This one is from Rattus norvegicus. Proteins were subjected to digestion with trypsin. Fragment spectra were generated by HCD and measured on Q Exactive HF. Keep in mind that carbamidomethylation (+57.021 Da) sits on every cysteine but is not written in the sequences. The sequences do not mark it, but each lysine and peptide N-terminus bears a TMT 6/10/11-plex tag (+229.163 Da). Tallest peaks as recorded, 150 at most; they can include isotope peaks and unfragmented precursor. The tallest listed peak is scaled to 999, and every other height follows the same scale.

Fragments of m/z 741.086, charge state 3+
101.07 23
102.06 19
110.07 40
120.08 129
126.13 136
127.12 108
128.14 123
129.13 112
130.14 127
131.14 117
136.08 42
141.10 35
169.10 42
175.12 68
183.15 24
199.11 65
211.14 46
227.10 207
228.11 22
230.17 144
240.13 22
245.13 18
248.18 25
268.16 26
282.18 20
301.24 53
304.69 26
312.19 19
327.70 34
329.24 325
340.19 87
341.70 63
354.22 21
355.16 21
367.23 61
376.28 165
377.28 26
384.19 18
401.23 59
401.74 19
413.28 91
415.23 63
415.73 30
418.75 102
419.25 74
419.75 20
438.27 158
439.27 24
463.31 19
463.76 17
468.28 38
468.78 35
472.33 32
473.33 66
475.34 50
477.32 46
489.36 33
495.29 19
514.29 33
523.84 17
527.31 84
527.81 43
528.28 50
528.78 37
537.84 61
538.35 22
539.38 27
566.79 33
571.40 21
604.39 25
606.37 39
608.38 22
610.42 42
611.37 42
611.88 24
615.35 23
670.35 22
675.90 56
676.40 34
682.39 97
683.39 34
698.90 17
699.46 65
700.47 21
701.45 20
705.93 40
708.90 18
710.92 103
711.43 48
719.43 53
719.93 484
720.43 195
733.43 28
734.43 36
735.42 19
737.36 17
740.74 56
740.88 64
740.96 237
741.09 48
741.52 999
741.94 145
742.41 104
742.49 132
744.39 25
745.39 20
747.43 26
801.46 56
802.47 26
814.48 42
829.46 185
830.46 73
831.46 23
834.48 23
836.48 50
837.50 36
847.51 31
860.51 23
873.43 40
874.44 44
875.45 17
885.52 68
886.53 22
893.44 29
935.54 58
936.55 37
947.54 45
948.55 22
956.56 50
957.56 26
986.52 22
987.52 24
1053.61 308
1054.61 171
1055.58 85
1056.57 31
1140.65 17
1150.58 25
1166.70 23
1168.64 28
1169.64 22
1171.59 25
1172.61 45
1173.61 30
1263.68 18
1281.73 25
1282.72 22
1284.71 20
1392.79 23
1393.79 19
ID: HAPFFPELPAADQVALLR, near certain, 99%
Intensity explained: 35%; From protein: Nuclear receptor subfamily 2 group F member 6 (Nr2f6, F1LP04); Protein positions: 206-223; Taxon: Rattus norvegicus; Residues whose order the peaks leave open: A15-L17
Fragment ions:
101.07 immonium Q
102.06 immonium E
110.07 immonium H
120.08 immonium F
126.13 reporter
127.12 reporter
128.14 reporter
129.13 reporter
130.14 reporter
131.14 reporter
175.12 y_1
230.17 intact tag
240.13 internal PAA
268.16 b_3^2
282.18 internal LPA
340.19 internal PEL
341.70 b_4^2
355.16 internal PAAD
367.23 b_1
415.23 b_5^2
415.73 b_5^2 M+1
438.27 b_2
439.27 b_2 M+1
463.76 b_6^2
472.33 y_4
527.31 y_10^2
527.81 y_10^2 M+1
528.28 b_7^2
528.78 b_7^2 M+1
571.40 y_5
682.39 b_4
683.39 b_4 M+1
699.46 y_6
700.47 y_6 M+1
801.46 a_5
802.47 a_5 M+1
814.48 y_7
829.46 b_5
830.46 b_5 M+1
831.46 b_5 M+2
885.52 y_8
886.53 y_8 M+1
956.56 y_9
957.56 y_9 M+1
1053.61 y_10
1054.61 y_10 M+1
1166.70 y_11
1168.64 b_8
1169.64 b_8 M+1
1392.79 y_13
1393.79 y_13 M+1